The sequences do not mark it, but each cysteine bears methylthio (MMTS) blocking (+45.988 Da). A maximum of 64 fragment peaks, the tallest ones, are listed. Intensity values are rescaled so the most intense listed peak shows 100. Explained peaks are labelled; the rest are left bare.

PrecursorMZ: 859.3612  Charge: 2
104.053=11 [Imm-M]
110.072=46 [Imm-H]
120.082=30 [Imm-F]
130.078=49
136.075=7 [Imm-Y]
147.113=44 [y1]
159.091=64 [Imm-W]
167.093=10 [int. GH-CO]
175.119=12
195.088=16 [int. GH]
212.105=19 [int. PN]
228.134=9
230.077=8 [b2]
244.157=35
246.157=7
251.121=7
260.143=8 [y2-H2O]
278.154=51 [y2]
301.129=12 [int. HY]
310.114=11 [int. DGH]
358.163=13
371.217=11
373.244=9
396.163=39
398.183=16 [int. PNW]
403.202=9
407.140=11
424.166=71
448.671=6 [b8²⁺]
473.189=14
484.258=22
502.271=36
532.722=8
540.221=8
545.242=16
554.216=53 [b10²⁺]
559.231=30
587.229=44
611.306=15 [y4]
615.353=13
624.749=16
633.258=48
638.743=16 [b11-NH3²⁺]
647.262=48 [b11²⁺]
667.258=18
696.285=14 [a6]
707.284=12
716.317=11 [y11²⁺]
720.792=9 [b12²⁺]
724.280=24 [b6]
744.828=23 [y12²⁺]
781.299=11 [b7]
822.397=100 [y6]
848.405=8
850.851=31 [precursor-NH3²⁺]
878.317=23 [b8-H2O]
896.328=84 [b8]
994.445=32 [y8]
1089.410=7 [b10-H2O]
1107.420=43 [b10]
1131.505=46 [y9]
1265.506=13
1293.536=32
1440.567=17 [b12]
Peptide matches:
* NDGHYHGDPNWFMK: 0.99
Modifications: none
Molecular formula: C77H100N22O22S
Monoisotopic mass: 1716.7103 Da
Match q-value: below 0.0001
Source protein: Transgelin (TAGLN, P19966)

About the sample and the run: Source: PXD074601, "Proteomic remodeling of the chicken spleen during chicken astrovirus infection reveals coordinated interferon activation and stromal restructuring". Taxon: Gallus gallus. The sample: strain: specific-pathogen-free White Leghorn; material: spleen; time: 4 days post-infection. The digesting enzyme was trypsin. The peptides were measured on Q Exactive.